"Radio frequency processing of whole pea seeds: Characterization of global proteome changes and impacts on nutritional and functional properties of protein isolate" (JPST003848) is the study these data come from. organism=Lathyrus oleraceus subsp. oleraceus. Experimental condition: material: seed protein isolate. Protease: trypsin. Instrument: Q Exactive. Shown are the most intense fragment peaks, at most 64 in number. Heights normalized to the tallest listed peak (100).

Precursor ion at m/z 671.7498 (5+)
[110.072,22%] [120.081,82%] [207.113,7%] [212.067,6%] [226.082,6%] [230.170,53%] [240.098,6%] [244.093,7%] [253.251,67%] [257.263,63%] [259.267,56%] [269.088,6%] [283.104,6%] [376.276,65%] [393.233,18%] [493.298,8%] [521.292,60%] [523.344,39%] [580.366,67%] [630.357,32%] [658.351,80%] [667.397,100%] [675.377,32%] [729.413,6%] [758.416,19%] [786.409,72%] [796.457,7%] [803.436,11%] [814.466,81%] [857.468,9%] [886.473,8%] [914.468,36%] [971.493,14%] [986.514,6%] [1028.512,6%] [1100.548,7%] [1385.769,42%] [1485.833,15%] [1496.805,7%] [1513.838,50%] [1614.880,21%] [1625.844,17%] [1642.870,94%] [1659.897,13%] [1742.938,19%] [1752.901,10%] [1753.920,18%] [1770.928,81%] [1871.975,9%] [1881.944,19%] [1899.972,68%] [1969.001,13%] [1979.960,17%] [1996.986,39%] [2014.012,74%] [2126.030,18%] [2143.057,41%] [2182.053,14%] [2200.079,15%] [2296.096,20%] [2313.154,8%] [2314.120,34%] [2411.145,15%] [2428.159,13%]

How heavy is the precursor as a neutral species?
Multiplying (m/z − 1.00728) by 5 gives a neutral mass of 3353.713 Da.

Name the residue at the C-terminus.
Lysine, symbol K.

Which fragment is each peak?
y1 +K[TMT6plex] 376.276
y2 +F 523.344
y3 +G 580.366
y4 +S 667.397
y5 +F 814.466
b1 +[TMT6plex]-Y 393.233
b2 +Q 521.292
b3 +H 658.351
b4 +Q 786.409
b5 +Q 914.468
b6 +G 971.493
b7 +G 1028.512
b8 +K[TMT6plex] 1385.769
b9 +Q 1513.838
b10 +E 1642.870
b11 +Q 1770.928
b12 +E 1899.972
b13 +N 2014.012
b14 +E 2143.057
b15 +G 2200.079
b15^2 1100.548
b16 +N 2314.120
b17 +N 2428.159
y5-18 796.457
b9-17 1496.805
b10-17 1625.844
b13-17 1996.986
b14-17 2126.030
b15-18 2182.053
b16-18 2296.096
b17-17 2411.145
a2 493.298
a3 630.357
a4 758.416
a5 886.473
a9 1485.833
a10 1614.880
a11 1742.938
a12 1871.975
int EN-18 226.082
int EN 244.093
imm(H) 110.072
imm(F) 120.081
whole tag 230.170

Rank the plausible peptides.
[TMT6plex]-YQHQQGGK[TMT6plex]QEQENEGNNIFSGFK[TMT6plex] [0.99]

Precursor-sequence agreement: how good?
Error in ppm: +3.8 (calculated m/z 671.7472).

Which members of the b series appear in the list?
b1, b2, b3, b4, b5, b6, b7, b8, b9, b10, b11, b12, b13, b14, b15, b16 and b17.